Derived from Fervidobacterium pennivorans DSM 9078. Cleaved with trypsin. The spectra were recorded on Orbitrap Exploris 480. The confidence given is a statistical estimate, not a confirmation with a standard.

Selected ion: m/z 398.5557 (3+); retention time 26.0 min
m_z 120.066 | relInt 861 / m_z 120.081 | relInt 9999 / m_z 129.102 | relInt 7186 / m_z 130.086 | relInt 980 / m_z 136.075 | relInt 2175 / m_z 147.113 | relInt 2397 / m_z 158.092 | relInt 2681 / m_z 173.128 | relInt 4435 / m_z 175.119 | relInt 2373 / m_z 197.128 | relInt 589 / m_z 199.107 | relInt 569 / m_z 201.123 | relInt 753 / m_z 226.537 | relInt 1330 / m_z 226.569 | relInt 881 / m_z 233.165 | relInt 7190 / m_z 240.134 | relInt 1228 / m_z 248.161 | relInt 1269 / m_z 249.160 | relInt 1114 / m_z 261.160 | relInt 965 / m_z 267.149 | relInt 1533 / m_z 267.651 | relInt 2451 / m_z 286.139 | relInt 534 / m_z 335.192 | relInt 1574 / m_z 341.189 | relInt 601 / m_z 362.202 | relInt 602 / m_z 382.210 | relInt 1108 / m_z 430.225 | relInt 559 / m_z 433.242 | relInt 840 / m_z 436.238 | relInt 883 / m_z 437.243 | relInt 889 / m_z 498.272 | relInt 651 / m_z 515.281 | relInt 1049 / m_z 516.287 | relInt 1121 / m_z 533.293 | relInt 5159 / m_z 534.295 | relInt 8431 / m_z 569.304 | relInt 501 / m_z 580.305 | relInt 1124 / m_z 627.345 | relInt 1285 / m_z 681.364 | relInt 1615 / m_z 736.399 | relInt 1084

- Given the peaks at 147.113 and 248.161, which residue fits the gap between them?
  The gap comes to 101.048. The residue that fits is threonine (T), residue mass 101.048.

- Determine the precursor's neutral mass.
  Computed: 1192.645 Da. Method: (m/z − 1.00728) × 3.

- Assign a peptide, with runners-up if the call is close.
  SLEKGVFANTK
Estimated probability: 0.99

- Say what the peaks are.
  120.08 F immonium
129.10 y1-H2O
130.09 y1-NH3
147.11 y1
173.13 a2
201.12 b2
248.16 y2
362.20 y3
433.24 y4
515.28 b5
580.31 y5
736.40 y7

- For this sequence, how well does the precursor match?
  Referenced to the computed m/z of 398.5557, the error is +0.1 ppm.

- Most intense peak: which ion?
  It is F immonium at m/z 120.081: the immonium ion of phenylalanine.